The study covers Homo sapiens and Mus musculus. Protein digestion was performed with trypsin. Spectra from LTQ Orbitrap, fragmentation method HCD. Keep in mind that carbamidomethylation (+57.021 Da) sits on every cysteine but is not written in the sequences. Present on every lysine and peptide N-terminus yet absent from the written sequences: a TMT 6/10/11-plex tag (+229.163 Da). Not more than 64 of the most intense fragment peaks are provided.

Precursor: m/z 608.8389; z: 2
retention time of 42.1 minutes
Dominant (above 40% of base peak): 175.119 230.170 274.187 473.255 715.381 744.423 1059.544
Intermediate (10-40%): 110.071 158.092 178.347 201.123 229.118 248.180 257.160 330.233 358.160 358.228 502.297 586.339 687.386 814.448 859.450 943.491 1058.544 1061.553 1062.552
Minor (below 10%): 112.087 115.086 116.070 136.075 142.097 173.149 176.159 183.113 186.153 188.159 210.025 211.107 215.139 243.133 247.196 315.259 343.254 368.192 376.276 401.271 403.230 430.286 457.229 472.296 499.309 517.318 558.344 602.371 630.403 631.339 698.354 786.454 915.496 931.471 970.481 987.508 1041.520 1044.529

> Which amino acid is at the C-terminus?
Arginine (R).

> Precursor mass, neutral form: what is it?
1215.663 Da, obtained as 2 × (m/z − 1.00728).

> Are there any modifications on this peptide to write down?
No, nothing to report.

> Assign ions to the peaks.
175.119 y1 +R | 274.187 y2 +V | 403.230 y3 +E | 502.297 y4 +V | 631.339 y5 +E | 744.423 y6 +L | 859.450 y7 +D | 358.228 b1 +Q | 473.255 b2 +D | 586.339 b3 +L | 715.381 b4 +E | 814.448 b5 +V | 943.491 b6 +E | 158.092 y1-NH3 | 257.160 y2-NH3 | 698.354 b4-NH3 | 330.233 a1 | 558.344 a3 | 687.386 a4 | 786.454 a5 | 915.496 a6 | 201.123 internal-DL-CO | 215.139 internal-LE-CO | 229.118 internal-DL | 243.133 internal-LE | 358.160 internal-DLE | 457.229 internal-DLEV | 112.087 immonium R-NH3 | 230.170 tag ion

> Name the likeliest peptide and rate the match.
{"QDLEVEVR": "secure"}

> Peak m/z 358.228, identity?
mz=358.228; ion=b1; description=the first residue (Q), charge 1+